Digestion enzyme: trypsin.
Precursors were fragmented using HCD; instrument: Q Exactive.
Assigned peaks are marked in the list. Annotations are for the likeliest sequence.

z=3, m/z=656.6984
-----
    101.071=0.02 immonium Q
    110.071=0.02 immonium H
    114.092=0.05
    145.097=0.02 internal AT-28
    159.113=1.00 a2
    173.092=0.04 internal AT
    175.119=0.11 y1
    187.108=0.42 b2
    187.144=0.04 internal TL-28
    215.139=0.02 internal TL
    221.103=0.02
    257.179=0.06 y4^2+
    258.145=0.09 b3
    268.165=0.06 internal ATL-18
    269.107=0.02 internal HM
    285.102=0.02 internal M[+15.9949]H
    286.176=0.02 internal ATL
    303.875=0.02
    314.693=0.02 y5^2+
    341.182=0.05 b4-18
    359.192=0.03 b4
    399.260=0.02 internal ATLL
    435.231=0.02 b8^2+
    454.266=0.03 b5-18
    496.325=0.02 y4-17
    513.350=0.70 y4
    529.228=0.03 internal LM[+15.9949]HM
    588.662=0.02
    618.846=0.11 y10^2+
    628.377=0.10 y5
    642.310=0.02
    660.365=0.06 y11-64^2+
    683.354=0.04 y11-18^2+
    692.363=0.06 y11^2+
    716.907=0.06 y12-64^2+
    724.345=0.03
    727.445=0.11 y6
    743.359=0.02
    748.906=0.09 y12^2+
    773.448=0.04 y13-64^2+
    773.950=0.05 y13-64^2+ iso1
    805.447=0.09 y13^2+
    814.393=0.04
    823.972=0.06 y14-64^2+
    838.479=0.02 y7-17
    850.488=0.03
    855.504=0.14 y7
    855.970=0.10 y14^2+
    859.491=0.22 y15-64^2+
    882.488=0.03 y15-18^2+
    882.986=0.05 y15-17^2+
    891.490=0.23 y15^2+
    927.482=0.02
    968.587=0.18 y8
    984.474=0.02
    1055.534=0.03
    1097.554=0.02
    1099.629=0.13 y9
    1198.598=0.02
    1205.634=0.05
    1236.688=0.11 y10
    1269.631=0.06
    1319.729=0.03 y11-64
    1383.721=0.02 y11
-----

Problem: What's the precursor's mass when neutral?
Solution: The value is 1967.073 Da, the product of (m/z − 1.00728) and 3.

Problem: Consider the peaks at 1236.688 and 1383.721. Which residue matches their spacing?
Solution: Here the gap is 147.033, a match for methionine (M) with oxidation with its residue mass of 147.035.

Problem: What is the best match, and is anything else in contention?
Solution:
* SVATLLM[+15.9949]HMLQVDPLKR (0.99)

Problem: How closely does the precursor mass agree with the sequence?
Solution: The theoretical m/z is 656.6972, which gives an error of +1.9 ppm.